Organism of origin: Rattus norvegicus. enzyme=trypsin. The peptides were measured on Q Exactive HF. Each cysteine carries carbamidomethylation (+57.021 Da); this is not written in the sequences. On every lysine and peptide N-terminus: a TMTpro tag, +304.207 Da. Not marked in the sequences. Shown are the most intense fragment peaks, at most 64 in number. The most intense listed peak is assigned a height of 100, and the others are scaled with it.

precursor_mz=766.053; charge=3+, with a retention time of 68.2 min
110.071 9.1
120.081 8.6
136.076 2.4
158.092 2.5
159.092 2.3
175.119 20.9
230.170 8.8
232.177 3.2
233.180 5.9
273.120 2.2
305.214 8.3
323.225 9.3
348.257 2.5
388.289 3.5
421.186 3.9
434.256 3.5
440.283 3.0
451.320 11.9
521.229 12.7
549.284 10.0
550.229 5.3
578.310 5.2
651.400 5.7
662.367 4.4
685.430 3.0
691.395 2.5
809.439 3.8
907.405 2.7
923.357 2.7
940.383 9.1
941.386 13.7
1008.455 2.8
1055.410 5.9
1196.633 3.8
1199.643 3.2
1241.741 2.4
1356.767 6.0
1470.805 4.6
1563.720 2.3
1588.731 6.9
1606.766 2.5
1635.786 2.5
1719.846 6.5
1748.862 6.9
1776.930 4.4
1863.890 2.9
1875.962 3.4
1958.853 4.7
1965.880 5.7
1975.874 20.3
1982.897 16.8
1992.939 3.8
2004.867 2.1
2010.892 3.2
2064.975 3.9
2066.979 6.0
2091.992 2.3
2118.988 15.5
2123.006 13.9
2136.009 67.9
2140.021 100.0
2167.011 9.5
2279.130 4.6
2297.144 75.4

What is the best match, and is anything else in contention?
#1 EDIFKDNFEEMDR (very strong)

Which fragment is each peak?
y1 = 175.119 | b2 = 549.284 | y7 = 940.383 | immonium F = 120.081 | tag ion = 305.214 | b6 = 1356.767 | y8 = 1055.410 | y4 = 550.229 | b7 = 1470.805 | b3 = 662.367 | y3 = 421.186 | b4 = 809.439 | b1 = 434.256 | b10 = 1875.962 | y7-NH3 = 923.357 | y1-NH3 = 158.092 | b5 = 1241.741 | y2-NH3 = 273.120

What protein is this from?
Tubulin gamma chain (Tubg2, A0A8I6A8A1), residues 437 to 449 (not unique: other genes encoding it, 1).